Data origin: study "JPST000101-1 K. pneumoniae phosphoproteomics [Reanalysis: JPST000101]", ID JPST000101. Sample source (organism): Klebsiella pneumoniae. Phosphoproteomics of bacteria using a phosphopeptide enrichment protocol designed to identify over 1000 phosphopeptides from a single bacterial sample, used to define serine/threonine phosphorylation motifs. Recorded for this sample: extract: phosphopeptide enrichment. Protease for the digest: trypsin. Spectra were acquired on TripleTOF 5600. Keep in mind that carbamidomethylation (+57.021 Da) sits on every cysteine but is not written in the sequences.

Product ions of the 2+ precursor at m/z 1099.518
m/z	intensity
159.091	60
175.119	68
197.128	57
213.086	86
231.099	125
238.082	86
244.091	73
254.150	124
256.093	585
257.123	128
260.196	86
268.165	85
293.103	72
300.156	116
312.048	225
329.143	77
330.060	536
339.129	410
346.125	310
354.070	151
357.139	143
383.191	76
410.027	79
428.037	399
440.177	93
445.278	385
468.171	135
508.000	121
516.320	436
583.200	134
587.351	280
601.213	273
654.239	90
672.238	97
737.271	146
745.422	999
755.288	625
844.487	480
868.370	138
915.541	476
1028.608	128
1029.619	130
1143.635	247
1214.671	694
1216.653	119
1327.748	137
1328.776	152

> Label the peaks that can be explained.
  260.196 y2
  445.278 y4
  587.351 y6
  745.422 y8
  844.487 y9
  1028.608 y11
  1143.635 y12
  1214.671 y13
  1327.748 y14
  354.070 b3
  256.093 b3-H3PO4
  357.139 b4-H3PO4
  601.213 b6-H3PO4
  213.086 int(ET-H2O)
  231.099 int(ET)
  257.123 int(AGQ)
  300.156 int(IAD)
  346.125 int(TED)
  1029.619 y11 isotope

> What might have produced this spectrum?
S[+79.9663]GETEDATIADLAVGTAAGQIK
Probability correct: 95%